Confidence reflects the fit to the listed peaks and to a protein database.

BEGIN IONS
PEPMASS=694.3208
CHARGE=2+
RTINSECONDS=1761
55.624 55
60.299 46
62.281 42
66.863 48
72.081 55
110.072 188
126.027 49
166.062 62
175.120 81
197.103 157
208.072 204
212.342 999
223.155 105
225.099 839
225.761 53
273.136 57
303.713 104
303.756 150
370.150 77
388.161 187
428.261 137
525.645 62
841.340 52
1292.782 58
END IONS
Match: SHYGNSQGEPGVR, probability 0.90
Mods: none
Precursor mass error: -0.4 ppm
Share of listed intensity explained: 45%
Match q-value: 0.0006
Stretches of unproven order: S1-H2, G4-E9, P10-V12
Assigned peaks: 225.099 [b2]; 110.072 [imm. H]; 388.161 [b3]; 197.103 [a2]; 428.261 [y4]; 175.120 [y1]; 370.150 [b3-H2O]; 72.081 [imm. V]

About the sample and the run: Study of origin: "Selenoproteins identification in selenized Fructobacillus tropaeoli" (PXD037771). In terms of species, the sample is from Fructobacillus tropaeoli. Experimental condition: strain: CRL 2034; material: cell-free extract; medium: MRSf; time: 24 h growth; extract: size-exclusion chromatography selenium peak fraction, trypsin digest. The protein sample was treated with trypsin for digestion. How were the spectra acquired? On Q Exactive HF, using HCD.